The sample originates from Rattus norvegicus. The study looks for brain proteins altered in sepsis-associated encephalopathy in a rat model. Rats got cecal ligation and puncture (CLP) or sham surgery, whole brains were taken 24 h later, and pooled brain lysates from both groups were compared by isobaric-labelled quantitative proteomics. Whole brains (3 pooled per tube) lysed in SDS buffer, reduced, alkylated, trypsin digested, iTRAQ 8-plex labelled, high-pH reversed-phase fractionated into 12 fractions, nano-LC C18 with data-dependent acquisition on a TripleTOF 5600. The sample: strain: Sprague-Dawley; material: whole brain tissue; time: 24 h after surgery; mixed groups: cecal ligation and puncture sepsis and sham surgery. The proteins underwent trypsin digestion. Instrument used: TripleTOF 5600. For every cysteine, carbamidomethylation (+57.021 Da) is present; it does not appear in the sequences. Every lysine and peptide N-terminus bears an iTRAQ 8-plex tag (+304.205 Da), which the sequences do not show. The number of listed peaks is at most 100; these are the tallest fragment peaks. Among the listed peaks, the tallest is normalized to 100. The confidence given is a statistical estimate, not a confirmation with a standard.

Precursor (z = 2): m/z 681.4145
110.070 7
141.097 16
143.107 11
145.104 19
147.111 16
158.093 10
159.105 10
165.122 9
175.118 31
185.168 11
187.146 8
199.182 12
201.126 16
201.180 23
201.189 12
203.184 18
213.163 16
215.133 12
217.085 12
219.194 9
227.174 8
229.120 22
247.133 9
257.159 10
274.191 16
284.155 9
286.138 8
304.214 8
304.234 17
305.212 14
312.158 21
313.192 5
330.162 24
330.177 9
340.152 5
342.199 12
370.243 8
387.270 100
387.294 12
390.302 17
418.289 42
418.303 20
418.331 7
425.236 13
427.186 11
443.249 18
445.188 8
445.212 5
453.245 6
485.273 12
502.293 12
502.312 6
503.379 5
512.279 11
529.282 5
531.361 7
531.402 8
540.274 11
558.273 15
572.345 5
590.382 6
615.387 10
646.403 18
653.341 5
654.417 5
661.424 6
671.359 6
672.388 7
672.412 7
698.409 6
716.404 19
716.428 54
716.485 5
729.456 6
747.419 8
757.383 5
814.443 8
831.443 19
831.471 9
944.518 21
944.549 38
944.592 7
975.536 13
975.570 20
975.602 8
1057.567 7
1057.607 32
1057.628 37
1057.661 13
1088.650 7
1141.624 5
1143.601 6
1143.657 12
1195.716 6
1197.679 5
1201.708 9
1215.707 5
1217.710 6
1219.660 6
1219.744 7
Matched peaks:
175.118 y1
274.191 y2
387.270 y3
502.293 y4
615.387 y5
716.428 y6
831.443 y7
944.549 y8
418.303 b1
646.403 b3
975.570 b6
1088.650 b7
158.093 y1-NH3
257.159 y2-NH3
370.243 y3-NH3
485.273 y4-NH3
698.409 y6-H2O
814.443 y7-NH3
729.456 b4-H2O
390.302 a1
503.379 a2
672.412 prec-H2O^2
342.199 internal IDI
443.249 internal LDTI
305.212 cleaved tag
Interpretation: ILDTIDIVR (secure)
Elemental formula: C54[13C]7H108N15[15N]O18 | Theoretical neutral mass: 1360.8233 Da | Mass error: -6.5 ppm | Intensity explained: 36% | Cleavages seen: 8 of 8 | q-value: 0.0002 | From protein: Membrane-associated phosphatidylinositol transfer protein 1 (Pitpnm1, Q5U2N3) | Residues: 137-145 | Species: Rattus norvegicus | Order taken from the database: none